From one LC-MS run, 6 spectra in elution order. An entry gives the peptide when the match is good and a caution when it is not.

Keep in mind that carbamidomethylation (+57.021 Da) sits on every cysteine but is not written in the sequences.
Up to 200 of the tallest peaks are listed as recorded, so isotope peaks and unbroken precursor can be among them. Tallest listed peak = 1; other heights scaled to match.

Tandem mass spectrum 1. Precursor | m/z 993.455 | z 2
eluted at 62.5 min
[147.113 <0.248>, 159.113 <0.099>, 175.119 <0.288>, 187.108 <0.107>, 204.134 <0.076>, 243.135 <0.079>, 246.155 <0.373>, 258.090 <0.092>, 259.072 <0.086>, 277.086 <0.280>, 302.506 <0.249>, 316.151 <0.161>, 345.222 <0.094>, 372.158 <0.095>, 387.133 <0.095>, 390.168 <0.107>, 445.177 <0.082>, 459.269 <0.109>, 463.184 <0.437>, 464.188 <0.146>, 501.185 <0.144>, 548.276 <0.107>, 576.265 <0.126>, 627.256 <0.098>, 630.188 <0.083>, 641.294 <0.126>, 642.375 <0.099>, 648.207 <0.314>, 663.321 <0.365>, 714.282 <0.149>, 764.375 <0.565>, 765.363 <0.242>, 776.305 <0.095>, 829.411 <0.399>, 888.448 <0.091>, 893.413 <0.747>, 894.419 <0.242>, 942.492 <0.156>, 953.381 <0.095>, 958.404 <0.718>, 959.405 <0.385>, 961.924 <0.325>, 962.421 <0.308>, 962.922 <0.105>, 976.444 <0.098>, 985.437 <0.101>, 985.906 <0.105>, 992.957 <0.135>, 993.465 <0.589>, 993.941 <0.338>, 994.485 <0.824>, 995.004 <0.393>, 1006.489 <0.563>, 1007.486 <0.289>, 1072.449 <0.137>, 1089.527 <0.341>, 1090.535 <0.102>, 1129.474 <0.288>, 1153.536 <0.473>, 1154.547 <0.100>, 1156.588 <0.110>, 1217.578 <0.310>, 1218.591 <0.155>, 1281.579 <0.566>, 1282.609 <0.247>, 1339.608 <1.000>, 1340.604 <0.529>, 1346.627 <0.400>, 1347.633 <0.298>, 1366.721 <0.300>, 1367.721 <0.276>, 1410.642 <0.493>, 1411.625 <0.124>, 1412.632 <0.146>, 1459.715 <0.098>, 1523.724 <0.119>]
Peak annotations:
- y1+ +R, 175.119
- y2+ +A, 246.155
- y3+ +V, 345.222
- y4+ +N, 459.269
- y10+, 1153.536
- y11+ +Q, 1281.579
- y11++, 641.294
- y12+ +E, 1410.642
- y13+ +L, 1523.724
- b2+ +SV, 187.108
- b3+ +E, 316.151
- b4+ +M(ox), 463.184
- b5+ +L, 576.265
- b4-H2O+, 445.177
- a2+, 159.113
- a5+, 548.276
- internal-EM(ox)L-H2O, 372.158
- internal-EM(ox)L, 390.168
- b4+ 13C, 464.188
- y10+ 13C, 1154.547
Call: SVEM(ox)LEQM(diox)IETGMNVAR
ID confidence: 0.60
Also possible: SVEM(ox)LEQMIETGM(diox)NVAR (prob. 0.25)

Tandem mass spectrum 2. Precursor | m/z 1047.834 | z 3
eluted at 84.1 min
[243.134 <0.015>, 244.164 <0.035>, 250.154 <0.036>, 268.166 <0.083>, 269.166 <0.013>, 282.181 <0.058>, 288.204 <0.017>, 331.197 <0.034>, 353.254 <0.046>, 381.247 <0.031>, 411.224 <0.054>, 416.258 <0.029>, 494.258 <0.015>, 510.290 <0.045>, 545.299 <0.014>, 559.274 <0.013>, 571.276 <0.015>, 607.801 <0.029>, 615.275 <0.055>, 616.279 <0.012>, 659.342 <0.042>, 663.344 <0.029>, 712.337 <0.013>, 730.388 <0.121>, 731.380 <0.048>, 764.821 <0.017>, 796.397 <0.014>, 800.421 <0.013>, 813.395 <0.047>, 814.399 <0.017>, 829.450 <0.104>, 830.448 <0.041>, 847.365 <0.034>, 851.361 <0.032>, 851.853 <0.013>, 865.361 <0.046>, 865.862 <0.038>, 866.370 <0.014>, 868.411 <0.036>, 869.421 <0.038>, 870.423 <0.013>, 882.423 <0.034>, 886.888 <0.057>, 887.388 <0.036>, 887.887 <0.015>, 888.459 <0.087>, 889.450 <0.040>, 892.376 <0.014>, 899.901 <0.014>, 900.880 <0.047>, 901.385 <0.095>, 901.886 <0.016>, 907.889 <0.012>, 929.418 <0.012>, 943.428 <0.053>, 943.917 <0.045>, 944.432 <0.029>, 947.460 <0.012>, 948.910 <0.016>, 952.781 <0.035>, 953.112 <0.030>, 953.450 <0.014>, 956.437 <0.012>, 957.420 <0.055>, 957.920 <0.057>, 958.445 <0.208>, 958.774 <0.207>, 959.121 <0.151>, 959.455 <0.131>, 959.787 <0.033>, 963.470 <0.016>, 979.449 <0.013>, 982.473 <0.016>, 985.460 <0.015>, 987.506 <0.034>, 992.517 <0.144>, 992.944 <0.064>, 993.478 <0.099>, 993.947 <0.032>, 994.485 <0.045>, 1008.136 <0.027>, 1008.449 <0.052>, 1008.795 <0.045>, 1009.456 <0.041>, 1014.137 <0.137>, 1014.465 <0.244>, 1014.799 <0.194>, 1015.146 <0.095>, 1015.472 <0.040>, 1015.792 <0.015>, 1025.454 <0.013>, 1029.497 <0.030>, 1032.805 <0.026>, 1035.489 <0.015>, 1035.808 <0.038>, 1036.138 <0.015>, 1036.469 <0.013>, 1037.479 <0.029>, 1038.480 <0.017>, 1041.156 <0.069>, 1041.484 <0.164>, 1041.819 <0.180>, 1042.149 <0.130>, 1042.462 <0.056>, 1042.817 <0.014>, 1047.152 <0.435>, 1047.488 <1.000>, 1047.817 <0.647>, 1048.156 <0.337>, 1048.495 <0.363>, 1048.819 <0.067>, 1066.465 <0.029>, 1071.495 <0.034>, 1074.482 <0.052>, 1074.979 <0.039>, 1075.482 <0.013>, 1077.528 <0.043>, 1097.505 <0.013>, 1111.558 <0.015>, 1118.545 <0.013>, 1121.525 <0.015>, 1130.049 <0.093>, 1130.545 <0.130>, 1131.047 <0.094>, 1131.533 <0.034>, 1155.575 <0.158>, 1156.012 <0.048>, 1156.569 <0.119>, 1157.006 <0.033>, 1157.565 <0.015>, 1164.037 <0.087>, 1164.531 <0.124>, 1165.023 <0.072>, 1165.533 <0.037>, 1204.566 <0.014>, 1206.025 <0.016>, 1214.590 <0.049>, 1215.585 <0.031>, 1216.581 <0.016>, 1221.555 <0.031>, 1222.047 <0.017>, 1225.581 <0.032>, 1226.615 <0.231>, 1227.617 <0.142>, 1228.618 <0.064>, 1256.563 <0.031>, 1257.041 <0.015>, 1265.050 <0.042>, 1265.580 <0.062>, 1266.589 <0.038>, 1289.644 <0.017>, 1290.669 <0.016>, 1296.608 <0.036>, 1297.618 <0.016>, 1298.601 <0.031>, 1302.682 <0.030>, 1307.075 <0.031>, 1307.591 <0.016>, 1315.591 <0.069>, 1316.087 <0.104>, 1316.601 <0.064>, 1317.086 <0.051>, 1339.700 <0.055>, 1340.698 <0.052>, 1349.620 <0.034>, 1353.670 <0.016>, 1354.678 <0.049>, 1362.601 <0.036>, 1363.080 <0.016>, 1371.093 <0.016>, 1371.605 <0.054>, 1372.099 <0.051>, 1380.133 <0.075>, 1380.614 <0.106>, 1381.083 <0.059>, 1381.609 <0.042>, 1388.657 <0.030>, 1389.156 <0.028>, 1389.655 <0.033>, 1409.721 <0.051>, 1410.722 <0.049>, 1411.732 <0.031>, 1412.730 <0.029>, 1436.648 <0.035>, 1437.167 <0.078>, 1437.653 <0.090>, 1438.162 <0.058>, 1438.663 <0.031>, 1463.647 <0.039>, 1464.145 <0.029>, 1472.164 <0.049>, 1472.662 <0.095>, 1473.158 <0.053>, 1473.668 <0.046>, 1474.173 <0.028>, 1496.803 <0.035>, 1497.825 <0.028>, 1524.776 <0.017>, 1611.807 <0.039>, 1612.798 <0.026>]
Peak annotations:
- y2+ +PK, 244.164
- y5+ +SNN, 559.274
- y7+ +LQ, 800.421
- y8+ +Y, 963.470
- y9+ +N, 1077.528
- y10+ +H, 1214.590
- y10++, 607.801
- y19++, 1130.049
- y24++, 1388.657
- y25++ +P, 1437.167
- b3+ +GPL, 268.166
- b9+, 882.423
- y11-NH3+, 1296.608
- y19-NH3++, 1121.525
- y24-NH3++, 1380.133
- b3-H2O+, 250.154
- precursor-H2O+++, 1041.484
- b3+ 13C, 269.166
- precursor-H2O+++ 13C, 1041.819
- precursor-H2O+++ 13C2, 1042.149
- y19++ 13C, 1130.545
- y19++ 13C2, 1131.047
- y10+ 13C, 1215.585
- y10+ 13C2, 1216.581
- y11-NH3+ 13C, 1297.618
- y24++ 13C, 1389.156
- y24++ 13C2, 1389.655
Call: GPLPPDSAFPPFQDFDVVHNYLQSNNPK with an M+1 precursor
ID confidence: 0.55

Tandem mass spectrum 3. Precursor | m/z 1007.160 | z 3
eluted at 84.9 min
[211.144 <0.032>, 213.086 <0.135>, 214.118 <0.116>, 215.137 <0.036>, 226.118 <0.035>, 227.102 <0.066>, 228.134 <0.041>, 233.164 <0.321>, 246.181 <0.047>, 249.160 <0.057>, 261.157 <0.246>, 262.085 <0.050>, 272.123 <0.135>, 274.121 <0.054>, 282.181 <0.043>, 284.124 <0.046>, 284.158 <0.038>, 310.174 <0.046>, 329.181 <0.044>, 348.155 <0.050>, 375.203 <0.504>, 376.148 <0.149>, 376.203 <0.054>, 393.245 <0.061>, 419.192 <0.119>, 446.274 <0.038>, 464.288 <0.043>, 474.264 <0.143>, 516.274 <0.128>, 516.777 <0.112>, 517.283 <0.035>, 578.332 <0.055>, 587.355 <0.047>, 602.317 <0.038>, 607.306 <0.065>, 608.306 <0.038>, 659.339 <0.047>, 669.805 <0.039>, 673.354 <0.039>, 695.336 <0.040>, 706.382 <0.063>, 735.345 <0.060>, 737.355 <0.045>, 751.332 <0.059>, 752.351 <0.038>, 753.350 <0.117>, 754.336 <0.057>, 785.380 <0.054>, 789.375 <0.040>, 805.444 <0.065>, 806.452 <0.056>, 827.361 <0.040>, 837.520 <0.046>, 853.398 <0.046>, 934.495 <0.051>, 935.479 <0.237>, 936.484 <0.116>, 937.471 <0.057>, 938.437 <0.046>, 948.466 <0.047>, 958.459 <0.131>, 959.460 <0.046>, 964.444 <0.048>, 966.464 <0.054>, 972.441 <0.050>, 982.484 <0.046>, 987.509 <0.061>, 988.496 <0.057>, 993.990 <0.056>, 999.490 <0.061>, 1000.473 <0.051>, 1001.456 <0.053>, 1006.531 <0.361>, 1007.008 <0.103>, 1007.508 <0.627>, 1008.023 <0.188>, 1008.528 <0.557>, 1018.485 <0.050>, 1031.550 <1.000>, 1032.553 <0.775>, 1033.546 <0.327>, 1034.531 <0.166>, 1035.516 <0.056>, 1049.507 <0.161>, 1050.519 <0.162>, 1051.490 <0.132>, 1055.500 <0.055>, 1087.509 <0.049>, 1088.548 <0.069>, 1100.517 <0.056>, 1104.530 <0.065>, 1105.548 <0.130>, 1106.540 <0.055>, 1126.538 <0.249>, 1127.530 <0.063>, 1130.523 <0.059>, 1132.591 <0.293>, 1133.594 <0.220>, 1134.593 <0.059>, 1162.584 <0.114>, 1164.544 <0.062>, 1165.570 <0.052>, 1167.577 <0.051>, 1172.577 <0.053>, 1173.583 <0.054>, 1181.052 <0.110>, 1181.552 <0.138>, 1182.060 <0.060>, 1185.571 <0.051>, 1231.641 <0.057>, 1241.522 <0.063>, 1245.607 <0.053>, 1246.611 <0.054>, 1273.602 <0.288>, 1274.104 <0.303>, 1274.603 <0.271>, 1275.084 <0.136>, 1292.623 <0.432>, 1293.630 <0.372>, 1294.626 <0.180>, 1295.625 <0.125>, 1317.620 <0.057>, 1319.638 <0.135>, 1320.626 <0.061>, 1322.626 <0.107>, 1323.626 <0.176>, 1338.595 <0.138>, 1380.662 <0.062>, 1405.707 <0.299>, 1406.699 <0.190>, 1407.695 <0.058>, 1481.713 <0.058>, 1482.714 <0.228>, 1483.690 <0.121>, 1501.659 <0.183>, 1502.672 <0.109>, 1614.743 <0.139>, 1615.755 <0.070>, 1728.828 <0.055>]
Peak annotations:
- y2+ +VK, 246.181
- y3+ +F, 393.245
- y4+ +A, 464.288
- y5+ +N, 578.332
- y6+ +Q, 706.382
- y7+ +V, 805.444
- y8+ +E, 934.495
- y9+ +P, 1031.550
- y9++, 516.274
- y10+ +T, 1132.591
- y11+ +C, 1292.623
- y12+ +L, 1405.707
- y16++, 958.459
- y17++ +A, 993.990
- y18++ +I, 1050.519
- y19++ +C, 1130.523
- y20++ +T, 1181.052
- y22++ +GQ, 1273.602
- b2+ +FI, 261.157
- b3+ +N, 375.203
- b4+ +V, 474.264
- b6+ +GQ, 659.339
- b10+, 1104.530
- b12+ +PD(na), 1338.595
- b13+ +Y, 1501.659
- b14+ +I, 1614.743
- y4-H2O+, 446.274
- b10-NH3+, 1087.509
- b13-H2O+, 1483.690
- a2+, 233.164
- internal-NV, 214.118
- internal-PE, 227.102
- internal-IN, 228.134
- internal-TC, 262.085
- internal-CI, 274.121
- internal-IAP, 282.181
- b3+ 13C, 376.203
- y9++ 13C, 516.777
- y9++ 13C2, 517.283
- y7+ 13C, 806.452
- y9+ 13C, 1032.553
- y10+ 13C, 1133.594
- y10+ 13C2, 1134.593
- y20++ 13C, 1181.552
- y20++ 13C2, 1182.060
- y22++ 13C, 1274.104
- y22++ 13C2, 1274.603
- y11+ 13C, 1293.630
- y11+ 13C2, 1294.626
- y11+ 13C3, 1295.625
- y12+ 13C, 1406.699
- y12+ 13C2, 1407.695
- b13+ 13C, 1502.672
- b14+ 13C, 1615.755
Call: FINVGQTCIAPDYILCTPEVQNAFVK and a sodium ion in place of a proton (+21.982 Da), position not fixed by the fragments
ID confidence: 0.90

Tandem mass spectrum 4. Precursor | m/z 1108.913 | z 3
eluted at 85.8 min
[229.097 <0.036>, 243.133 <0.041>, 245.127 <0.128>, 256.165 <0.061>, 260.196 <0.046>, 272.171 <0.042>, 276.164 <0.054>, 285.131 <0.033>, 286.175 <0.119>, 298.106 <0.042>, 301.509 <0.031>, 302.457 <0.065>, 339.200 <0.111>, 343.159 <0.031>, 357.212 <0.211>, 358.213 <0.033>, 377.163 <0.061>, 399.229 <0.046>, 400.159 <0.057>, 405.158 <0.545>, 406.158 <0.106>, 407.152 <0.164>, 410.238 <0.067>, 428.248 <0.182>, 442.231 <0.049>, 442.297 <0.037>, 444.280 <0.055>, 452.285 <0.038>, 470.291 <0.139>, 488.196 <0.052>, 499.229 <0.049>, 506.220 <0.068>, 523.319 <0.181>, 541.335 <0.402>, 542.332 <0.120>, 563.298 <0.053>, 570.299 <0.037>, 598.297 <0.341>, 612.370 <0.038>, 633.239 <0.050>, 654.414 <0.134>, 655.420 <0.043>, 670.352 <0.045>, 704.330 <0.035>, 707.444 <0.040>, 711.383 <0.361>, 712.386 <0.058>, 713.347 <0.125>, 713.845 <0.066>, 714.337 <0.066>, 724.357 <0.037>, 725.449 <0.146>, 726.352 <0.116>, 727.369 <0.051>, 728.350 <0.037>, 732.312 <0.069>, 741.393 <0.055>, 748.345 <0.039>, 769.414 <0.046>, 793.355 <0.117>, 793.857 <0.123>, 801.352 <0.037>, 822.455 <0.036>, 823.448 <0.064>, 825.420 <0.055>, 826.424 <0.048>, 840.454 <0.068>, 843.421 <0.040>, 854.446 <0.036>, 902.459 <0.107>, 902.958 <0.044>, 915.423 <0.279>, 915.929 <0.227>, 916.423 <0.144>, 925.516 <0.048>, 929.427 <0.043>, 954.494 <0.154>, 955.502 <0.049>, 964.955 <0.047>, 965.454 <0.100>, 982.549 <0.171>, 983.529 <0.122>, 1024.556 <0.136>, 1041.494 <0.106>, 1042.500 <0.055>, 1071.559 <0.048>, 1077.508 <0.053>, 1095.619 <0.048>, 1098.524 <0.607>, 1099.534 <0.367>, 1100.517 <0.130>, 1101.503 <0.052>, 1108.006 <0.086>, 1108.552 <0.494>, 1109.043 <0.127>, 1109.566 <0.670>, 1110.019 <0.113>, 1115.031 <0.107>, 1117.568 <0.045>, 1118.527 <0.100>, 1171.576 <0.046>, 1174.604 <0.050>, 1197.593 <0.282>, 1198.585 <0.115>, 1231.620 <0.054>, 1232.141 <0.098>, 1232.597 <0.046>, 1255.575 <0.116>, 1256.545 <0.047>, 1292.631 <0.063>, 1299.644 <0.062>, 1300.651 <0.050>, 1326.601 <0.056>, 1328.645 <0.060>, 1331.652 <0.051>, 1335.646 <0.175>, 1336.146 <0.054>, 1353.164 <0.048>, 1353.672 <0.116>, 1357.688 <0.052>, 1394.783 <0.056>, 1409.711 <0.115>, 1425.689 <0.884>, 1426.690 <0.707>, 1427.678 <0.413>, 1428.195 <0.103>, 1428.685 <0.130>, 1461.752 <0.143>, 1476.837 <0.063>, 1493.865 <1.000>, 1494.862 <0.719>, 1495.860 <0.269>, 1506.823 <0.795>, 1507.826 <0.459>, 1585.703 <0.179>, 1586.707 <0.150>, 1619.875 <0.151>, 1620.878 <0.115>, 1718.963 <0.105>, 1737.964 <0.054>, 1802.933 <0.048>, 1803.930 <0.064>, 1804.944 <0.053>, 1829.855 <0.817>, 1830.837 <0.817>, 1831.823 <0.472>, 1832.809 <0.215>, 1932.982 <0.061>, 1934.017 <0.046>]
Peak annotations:
- y2+ +IK, 260.196
- y5+ +SSE, 563.298
- y6+ +Y, 726.352
- y7+ +V, 825.420
- y9+ +SE, 1041.494
- y10+ +G, 1098.524
- y11+ +V, 1197.593
- y12+ +M, 1328.645
- y13+ +P, 1425.689
- y13++, 713.347
- y14+ +C, 1585.703
- y14++, 793.355
- y16+ +PF, 1829.855
- y16++, 915.423
- y17++ +V, 964.955
- y23++, 1299.644
- b3+ +TAI, 286.175
- b4+ +A, 357.212
- b5+ +L, 470.291
- b6+ +A, 541.335
- b7+ +I, 654.414
- b8+ +A, 725.449
- b10+ +QE, 982.549
- b11+ +L, 1095.619
- b14+ +GNK, 1394.783
- b15+ +V, 1493.865
- b17+ +PF, 1737.964
- y13-H2O++, 704.330
- y19-NH3++, 1077.508
- b4-H2O+, 339.200
- b5-H2O+, 452.285
- b6-H2O+, 523.319
- b8-H2O+, 707.444
- b15-NH3+, 1476.837
- a5+, 442.297
- internal-PM, 229.097
- internal-EL, 243.133
- internal-PF, 245.127
- internal-AIA, 256.165
- internal-GNKV, 399.229
- internal-PFC, 405.158
- internal-IAQE, 442.231
- internal-CPMV, 488.196
- internal-PFCPMV, 732.312
- b4+ 13C, 358.213
- internal-PFC 13C, 406.158
- b7+ 13C, 655.420
- y13++ 13C, 713.845
- y14++ 13C, 793.857
- y7+ 13C, 826.424
- y16++ 13C, 915.929
- y16++ 13C2, 916.423
- y17++ 13C, 965.454
- y9+ 13C, 1042.500
- y10+ 13C, 1099.534
- y13+ 13C, 1426.690
- b15+ 13C, 1494.862
- b15+ 13C2, 1495.860
- y14+ 13C, 1586.707
Call: TAIALAIAQELGNKVPFCPMVGSEVYSSEIK with an M+2 precursor
ID confidence: 0.80
Also possible: TAIALAIAQELGN(deam)KVPFCPMVGSEVYSSEIK with an M+1 precursor (prob. 0.20)

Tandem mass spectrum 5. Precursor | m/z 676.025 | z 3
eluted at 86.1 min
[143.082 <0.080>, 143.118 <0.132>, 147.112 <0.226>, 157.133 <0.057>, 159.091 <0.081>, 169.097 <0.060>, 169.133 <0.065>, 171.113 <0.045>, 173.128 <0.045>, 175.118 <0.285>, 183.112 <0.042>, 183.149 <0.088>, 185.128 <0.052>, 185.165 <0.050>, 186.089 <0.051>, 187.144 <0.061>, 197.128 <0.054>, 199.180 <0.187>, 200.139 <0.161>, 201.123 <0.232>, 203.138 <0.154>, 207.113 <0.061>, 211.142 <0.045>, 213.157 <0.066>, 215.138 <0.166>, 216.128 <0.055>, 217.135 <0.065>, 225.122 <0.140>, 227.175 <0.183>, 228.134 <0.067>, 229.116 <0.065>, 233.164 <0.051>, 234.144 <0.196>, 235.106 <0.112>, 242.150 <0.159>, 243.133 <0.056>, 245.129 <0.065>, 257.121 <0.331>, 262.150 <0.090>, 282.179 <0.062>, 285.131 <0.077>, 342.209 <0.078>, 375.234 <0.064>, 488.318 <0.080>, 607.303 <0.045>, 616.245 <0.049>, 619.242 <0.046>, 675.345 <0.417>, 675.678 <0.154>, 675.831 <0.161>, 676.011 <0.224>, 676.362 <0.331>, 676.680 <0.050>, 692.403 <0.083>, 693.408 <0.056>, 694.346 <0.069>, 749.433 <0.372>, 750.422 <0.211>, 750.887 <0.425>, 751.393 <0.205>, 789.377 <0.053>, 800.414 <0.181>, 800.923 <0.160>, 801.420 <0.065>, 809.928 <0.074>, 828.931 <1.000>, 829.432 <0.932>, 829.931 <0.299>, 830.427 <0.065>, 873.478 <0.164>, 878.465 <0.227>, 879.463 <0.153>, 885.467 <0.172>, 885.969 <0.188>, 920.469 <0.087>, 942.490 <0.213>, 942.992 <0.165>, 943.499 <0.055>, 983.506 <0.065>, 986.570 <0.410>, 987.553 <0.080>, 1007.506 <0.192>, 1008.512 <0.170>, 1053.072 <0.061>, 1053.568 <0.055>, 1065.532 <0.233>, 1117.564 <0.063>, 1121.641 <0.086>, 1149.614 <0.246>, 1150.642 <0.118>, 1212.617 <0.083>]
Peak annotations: nothing assigned
Call: none found

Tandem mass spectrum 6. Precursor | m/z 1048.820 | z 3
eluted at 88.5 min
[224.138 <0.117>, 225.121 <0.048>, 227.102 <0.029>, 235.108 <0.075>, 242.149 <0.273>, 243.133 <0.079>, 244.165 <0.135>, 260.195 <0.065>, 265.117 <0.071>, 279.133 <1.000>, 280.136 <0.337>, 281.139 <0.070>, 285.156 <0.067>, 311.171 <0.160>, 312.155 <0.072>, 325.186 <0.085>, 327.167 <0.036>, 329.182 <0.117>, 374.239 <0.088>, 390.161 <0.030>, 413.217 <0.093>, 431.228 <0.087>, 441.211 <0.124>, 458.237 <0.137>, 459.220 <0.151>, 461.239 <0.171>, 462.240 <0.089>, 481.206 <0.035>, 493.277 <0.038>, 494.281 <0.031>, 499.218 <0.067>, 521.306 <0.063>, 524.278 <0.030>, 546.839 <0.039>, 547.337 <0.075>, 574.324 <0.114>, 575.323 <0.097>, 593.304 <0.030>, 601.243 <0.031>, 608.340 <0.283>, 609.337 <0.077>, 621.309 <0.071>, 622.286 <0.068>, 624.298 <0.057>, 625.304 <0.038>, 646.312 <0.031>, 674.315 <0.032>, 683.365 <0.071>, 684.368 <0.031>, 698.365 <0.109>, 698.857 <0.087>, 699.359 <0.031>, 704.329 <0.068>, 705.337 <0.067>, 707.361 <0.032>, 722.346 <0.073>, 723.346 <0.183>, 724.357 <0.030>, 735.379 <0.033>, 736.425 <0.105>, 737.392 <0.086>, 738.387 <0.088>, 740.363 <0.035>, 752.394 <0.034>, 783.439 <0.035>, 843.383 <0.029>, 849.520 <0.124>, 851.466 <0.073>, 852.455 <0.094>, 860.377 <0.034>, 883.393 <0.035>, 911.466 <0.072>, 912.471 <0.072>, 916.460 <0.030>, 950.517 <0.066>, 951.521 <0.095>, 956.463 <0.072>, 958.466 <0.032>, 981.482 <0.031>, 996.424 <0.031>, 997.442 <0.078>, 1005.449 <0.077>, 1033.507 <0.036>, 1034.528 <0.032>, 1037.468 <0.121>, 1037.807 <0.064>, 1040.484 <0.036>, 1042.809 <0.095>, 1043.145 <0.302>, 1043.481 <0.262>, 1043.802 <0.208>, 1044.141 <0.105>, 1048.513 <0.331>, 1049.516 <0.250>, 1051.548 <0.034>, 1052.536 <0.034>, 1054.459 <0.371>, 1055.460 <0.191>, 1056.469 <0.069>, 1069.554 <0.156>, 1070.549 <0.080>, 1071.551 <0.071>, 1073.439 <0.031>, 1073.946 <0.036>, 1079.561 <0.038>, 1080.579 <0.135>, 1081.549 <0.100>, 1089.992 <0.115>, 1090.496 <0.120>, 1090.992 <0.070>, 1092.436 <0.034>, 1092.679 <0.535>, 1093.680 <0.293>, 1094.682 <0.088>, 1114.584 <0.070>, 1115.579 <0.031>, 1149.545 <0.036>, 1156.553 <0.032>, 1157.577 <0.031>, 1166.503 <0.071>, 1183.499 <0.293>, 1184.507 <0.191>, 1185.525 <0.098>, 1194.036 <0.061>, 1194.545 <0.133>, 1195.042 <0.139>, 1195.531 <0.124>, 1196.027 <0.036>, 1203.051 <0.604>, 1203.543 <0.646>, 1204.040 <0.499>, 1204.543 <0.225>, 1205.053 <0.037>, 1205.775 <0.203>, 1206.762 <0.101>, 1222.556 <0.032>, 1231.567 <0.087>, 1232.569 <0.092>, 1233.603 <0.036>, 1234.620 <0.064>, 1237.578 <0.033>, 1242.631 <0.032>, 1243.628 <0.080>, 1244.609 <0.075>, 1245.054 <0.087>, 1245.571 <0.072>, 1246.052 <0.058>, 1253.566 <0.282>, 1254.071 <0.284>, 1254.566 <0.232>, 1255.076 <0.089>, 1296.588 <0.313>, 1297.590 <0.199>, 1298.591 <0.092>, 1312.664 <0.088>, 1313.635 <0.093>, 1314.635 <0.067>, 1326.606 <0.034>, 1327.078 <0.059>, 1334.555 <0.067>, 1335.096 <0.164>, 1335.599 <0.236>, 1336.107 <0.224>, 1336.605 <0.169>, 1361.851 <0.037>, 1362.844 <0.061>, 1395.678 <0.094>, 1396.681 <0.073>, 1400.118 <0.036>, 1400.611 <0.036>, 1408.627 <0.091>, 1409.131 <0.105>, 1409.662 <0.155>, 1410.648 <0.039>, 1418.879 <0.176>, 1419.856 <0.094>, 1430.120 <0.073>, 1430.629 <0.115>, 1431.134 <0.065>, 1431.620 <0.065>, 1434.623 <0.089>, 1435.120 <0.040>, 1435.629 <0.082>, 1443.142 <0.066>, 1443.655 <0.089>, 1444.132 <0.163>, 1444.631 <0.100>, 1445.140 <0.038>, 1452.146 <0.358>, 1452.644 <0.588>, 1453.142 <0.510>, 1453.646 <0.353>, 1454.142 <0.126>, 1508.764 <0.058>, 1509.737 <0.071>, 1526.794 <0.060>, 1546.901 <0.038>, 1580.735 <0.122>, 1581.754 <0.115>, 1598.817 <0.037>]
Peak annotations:
- y2+ +IK, 260.195
- y3+ +N, 374.239
- y4+ +F, 521.306
- y5+ +S, 608.340
- y7+ +CD, 883.393
- y8+ +N, 997.442
- y8++, 499.218
- y9+ +G, 1054.459
- y10+ +E, 1183.499
- y11+ +I, 1296.588
- y12+ +I, 1409.662
- y14+ +GN, 1580.735
- y21++, 1203.051
- y22++ +T, 1253.566
- y23++ +Y, 1335.096
- y24++ +F, 1408.627
- y25++ +S, 1452.146
- b2+ +QI, 242.149
- b3+ +S, 329.182
- b6+ +FYT, 740.363
- y18-H2O++, 1033.507
- y21-H2O++, 1194.036
- y21-NH3++, 1194.545
- y22-NH3++, 1245.054
- y24-NH3++, 1400.118
- y25-H2O++, 1443.142
- b2-H2O+, 224.138
- b2-NH3+, 225.121
- b3-H2O+, 311.171
- b3-NH3+, 312.155
- b4-H2O+, 458.237
- b4-NH3+, 459.220
- b5-H2O+, 621.309
- b5-NH3+, 622.286
- b6-H2O+, 722.346
- precursor-H2O+++, 1042.809
- precursor-NH3+++, 1043.145
- internal-SF, 235.108
- internal-IE, 243.133
- internal-YT, 265.117
- internal-GLN, 285.156
- precursor-NH3+++ 13C, 1043.481
- y9+ 13C, 1055.460
- y9+ 13C2, 1056.469
- y10+ 13C, 1184.507
- y21-NH3++ 13C, 1195.042
- y21++ 13C, 1203.543
- y21++ 13C2, 1204.040
- y21++ 13C3, 1204.543
- y22++ 13C, 1254.071
- y22++ 13C2, 1254.566
- y22++ 13C3, 1255.076
- y11+ 13C, 1297.590
- y11+ 13C2, 1298.591
- y23++ 13C, 1335.599
- y23++ 13C2, 1336.107
- y23++ 13C3, 1336.605
- y24-NH3++ 13C, 1400.611
- y24++ 13C, 1409.131
- y25-H2O++ 13C, 1443.655
- y25++ 13C, 1452.644
- y25++ 13C2, 1453.142
- y25++ 13C3, 1453.646
Call: QISFYTPEGLNYLGNIIEGNCDSFNIK with a potassium ion in place of a proton (+37.956 Da); the site is not settled
ID confidence: 0.90

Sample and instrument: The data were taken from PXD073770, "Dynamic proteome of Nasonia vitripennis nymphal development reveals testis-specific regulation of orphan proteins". The sample was taken from Nasonia vitripennis. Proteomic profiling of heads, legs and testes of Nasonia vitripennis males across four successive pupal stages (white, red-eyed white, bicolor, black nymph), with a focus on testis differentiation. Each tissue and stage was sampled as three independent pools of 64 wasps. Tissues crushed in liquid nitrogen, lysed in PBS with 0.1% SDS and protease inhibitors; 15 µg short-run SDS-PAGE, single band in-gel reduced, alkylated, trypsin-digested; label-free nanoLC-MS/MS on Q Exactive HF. The peptides come from proteins digested with trypsin. What were the spectra measured on? Q Exactive HF.